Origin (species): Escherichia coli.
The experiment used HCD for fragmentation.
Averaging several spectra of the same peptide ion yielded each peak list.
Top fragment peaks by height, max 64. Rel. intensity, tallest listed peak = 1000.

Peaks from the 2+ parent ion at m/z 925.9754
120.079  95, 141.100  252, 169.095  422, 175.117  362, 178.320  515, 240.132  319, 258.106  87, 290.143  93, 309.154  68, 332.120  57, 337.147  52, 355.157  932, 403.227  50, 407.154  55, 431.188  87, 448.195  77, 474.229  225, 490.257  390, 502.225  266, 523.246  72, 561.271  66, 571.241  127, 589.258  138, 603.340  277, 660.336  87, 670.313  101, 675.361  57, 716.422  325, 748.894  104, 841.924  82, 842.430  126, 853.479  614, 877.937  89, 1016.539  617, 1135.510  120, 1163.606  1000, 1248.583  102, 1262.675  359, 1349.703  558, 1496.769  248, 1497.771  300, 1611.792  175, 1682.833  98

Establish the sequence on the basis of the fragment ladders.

Given a precursor m/z of 925.9754 and a charge of 2+, the neutral mass equals 1849.936 Da.

The y series is read from the C-terminus and starts from water plus a proton (19.018):
y1 175.117: +156.099 = R
y2 290.143: +115.026 = D
y3 403.227: +113.084 = L/I
y4 490.257: +87.030 = S
y5 603.340: +113.083 = L/I
y6 716.422: +113.082 = L/I
y7 853.479: +137.057 = H
y8 1016.539: +163.060 = Y
y9 1163.606: +147.067 = F
y10 1262.675: +99.069 = V
y11 1349.703: +87.028 = S
y12 1496.769: +147.066 = F
y13 1611.792: +115.023 = D
y14 1682.833: +71.041 = A
Remaining mass between the last y ion and MH+: 168.11 = residues left unassigned

Start at 1.007 (a proton) and follow the b series from the N-terminus:
b2 169.095: +168.088 = perhaps A + P (order unknown)
b3 240.132: +71.037 = A
b4 355.157: +115.025 = D
b5 502.225: +147.068 = F
b6 589.258: +87.033 = S
b 1135.510: +546.252 = residues left unassigned
b 1248.583: +113.073 = L/I

From these steps alone: {168.088}ADFSVFYHLLSLDR. Any L could be I.

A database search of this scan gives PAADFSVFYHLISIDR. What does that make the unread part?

168.088: PA, 168.090 by calculation
The peptide's calculated mass is 1849.936 Da.

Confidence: almost certain
Fragment annotation: 175.117 y1; 290.143 y2; 403.227 y3; 490.257 y4; 603.340 y5; 716.422 y6; 853.479 y7; 1016.539 y8; 1163.606 y9; 1262.675 y10; 1349.703 y11; 675.361 y11(2+); 1496.769 y12; 748.894 y12(2+); 1611.792 y13; 1682.833 y14; 841.924 y14(2+); 169.095 b2; 240.132 b3; 355.157 b4; 502.225 b5; 589.258 b6; 1135.510 b10; 1248.583 b11; 337.147 b4-18; 571.241 b6-18; 670.313 b7-18; 141.100 a2; 474.229 a5; 258.106 internal-AAD; 448.195 internal-FYH; 561.271 internal-FYHL; 120.079 imm(F); 842.430 y14(2+) isotope; 1497.771 y12 isotope